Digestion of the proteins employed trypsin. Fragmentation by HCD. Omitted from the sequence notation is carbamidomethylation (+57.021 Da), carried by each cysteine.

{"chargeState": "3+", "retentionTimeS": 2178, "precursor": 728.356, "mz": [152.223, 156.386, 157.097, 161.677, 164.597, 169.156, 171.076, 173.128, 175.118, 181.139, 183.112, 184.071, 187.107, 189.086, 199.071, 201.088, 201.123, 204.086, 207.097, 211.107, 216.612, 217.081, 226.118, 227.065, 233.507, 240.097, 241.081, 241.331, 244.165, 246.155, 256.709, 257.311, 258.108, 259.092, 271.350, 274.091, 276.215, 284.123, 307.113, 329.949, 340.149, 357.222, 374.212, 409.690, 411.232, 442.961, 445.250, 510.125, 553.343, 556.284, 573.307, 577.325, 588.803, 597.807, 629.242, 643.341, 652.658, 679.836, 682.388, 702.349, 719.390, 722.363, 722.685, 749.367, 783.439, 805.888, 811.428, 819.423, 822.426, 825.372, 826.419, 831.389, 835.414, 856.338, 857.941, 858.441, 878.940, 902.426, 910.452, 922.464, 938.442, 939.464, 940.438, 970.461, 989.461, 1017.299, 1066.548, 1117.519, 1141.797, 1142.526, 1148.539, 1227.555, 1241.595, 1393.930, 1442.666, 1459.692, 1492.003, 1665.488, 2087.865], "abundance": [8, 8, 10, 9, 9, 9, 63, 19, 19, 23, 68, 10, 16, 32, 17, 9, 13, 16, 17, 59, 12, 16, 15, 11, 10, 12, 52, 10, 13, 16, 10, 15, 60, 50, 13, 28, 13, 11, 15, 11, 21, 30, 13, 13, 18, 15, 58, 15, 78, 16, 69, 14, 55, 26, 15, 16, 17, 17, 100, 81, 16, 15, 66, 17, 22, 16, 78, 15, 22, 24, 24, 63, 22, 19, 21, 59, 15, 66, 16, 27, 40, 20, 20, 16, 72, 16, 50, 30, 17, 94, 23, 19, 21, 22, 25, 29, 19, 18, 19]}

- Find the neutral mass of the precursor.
  Mass (neutral) 2182.046 Da, computed as (m/z − 1.00728) × 3.

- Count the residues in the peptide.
  Residue count: 19.

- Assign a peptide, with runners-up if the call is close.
  (-17.03)-QVEEAERLKQSAEEQAQAR
Match confidence: 90%

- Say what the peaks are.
  702.349 y6; 989.461 y9; 573.307 y5; 183.112 a2; 902.426 y8; 722.685 prec-NH3^3; 831.389 y7; 211.107 b2; 445.250 y4; 588.803 b10-H2O^2; 1066.548 b9; 1117.519 y10; 922.464 y16^2; 597.807 b10^2; 825.372 b7; 822.426 y14^2; 857.941 y15^2; 340.149 b3; 175.118 y1; 246.155 y2; 805.888 b14^2; 556.284 y5-NH3; 374.212 y3

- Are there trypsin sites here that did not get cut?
  2: after R7 and K9.

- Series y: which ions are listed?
  y1, y2, y3, y4, y5, y6, y7, y8, y9, y10, y14, y15 and y16.

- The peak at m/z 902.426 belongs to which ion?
  The annotation at m/z 902.426 is y8, which stands for the last 8 residues (AEEQAQAR), charge 1+.

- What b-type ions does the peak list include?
  b2, b3, b7, b9, b10 and b14.